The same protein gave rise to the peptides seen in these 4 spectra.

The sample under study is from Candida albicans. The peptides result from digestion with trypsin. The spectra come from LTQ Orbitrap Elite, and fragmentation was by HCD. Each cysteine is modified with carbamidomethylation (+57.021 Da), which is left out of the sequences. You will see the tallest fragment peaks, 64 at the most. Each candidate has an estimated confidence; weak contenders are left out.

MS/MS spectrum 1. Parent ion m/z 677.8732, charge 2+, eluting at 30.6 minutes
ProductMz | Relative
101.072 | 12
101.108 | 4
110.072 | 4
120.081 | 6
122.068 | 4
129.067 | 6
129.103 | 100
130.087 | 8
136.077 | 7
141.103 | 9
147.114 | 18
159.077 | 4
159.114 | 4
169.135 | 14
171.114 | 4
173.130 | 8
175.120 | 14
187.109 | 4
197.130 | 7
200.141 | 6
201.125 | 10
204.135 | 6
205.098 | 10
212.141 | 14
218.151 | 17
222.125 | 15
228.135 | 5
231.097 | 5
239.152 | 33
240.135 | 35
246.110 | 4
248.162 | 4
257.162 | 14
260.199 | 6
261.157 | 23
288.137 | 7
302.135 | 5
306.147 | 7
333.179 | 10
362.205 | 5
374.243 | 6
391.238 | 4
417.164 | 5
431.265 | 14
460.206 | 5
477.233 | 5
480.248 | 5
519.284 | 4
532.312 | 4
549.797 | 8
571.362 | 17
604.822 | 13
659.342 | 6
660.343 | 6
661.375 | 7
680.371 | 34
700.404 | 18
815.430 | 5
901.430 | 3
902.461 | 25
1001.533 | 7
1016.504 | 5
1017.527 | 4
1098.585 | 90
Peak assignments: [(101.072, "Q immonium"), (101.108, "a1"), (175.120, "y1"), (239.152, "b2-H2O"), (240.135, "b2-NH3"), (257.162, "b2"), (302.135, "internal VSD"), (549.797, "y10++"), (571.362, "y5"), (604.822, "y11-H2O++"), (700.404, "y6"), (815.430, "y7"), (902.461, "y8"), (1001.533, "y9"), (1098.585, "y10")]
Best candidate: KQPVSDEPVTVR, almost certain

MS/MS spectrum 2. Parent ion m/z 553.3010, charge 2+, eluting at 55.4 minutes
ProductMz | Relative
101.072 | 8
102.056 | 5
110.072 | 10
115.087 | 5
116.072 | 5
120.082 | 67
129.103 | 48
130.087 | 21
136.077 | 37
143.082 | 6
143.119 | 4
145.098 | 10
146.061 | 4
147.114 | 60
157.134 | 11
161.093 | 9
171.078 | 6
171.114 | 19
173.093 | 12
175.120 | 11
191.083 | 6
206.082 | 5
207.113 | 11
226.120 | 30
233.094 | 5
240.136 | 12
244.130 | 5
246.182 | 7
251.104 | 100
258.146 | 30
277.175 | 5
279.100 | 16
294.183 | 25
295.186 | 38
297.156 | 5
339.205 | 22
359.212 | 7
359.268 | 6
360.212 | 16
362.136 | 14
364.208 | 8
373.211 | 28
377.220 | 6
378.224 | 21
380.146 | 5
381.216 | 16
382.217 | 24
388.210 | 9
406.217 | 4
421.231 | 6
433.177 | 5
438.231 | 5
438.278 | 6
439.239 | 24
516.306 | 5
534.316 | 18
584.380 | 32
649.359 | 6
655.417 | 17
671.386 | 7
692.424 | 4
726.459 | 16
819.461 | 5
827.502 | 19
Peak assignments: [(101.072, "Q immonium"), (129.103, "y1-H2O"), (130.087, "y1-NH3"), (136.077, "Y immonium"), (147.114, "y1"), (226.120, "internal TAA-H2O"), (240.136, "internal AAP"), (244.130, "internal TAA"), (246.182, "y2"), (251.104, "a2"), (279.100, "b2"), (297.156, "internal APQ"), (339.205, "internal PQI"), (359.268, "y3"), (362.136, "b3-H2O"), (380.146, "b3"), (433.177, "b4-H2O"), (584.380, "y5"), (655.417, "y6"), (726.459, "y7"), (827.502, "y8")]
Best candidate: DYTAAPQIVK, almost certain

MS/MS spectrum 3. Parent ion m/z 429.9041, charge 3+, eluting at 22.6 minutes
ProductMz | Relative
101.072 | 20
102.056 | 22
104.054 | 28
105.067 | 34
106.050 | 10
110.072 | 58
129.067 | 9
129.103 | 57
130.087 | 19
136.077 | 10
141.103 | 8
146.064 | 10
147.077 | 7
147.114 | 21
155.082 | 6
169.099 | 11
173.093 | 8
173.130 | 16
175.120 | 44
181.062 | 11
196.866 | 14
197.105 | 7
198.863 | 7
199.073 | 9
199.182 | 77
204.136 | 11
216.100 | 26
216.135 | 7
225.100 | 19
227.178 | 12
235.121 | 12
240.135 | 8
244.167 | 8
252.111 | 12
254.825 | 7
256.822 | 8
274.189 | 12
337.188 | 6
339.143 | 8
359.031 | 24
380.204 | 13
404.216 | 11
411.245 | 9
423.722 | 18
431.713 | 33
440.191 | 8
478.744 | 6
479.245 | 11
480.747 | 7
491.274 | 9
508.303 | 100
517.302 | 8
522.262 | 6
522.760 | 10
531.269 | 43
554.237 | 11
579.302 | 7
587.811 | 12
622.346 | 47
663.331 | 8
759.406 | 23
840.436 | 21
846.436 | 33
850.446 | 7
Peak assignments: [(101.072, "Q immonium"), (110.072, "H immonium"), (175.120, "y1"), (197.105, "internal SH-CO"), (199.182, "a2"), (216.100, "internal SQ"), (225.100, "internal SH"), (227.178, "b2"), (235.121, "internal PH"), (252.111, "internal HN"), (274.189, "y2"), (339.143, "internal SHN"), (380.204, "y6++"), (411.245, "y3"), (423.722, "y7++"), (440.191, "internal SQSH"), (478.744, "y8-H2O++"), (491.274, "y4-NH3"), (508.303, "y4"), (522.262, "y9-H2O++"), (522.760, "y9-NH3++"), (531.269, "y9++"), (579.302, "y10-NH3++"), (587.811, "y10++"), (622.346, "y5"), (759.406, "y6"), (846.436, "y7")]
Best candidate: LLSQSHNPHVR, almost certain

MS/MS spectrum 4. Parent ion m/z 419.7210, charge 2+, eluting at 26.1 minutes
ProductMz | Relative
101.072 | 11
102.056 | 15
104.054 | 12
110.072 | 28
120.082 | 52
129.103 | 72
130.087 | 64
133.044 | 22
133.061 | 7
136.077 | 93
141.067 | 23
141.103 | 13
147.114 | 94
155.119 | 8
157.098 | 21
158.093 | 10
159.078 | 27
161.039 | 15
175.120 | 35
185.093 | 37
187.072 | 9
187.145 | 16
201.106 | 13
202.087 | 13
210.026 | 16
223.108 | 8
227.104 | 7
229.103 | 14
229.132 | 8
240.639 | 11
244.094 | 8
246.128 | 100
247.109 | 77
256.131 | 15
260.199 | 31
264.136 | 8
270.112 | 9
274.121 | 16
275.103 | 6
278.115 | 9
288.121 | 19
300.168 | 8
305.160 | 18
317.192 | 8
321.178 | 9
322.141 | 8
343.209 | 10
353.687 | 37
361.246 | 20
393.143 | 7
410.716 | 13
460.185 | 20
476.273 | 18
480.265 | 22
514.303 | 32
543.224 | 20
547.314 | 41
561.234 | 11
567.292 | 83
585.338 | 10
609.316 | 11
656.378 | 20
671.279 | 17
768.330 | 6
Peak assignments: [(101.072, "a1"), (129.103, "y1-H2O"), (130.087, "y1-NH3"), (136.077, "Y immonium"), (147.114, "y1"), (260.199, "y2"), (264.136, "a2"), (270.112, "internal ADT-H2O"), (274.121, "b2-H2O"), (275.103, "b2-NH3"), (288.121, "internal ADT"), (361.246, "y3"), (410.716, "precursor-H2O++"), (460.185, "b4-H2O"), (476.273, "y4"), (547.314, "y5"), (561.234, "b5-H2O")]
Best candidate: QYADTIK, almost certain

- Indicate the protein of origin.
  26S proteasome regulatory subunit RPN2 (RPN2, Q5A3L0).

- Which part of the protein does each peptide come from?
  DYTAAPQIVK (597-606), LLSQSHNPHVR (607-617), QYADTIK (680-686), KQPVSDEPVTVR (856-867).

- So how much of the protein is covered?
  They cover 40 of 952 residues (4%).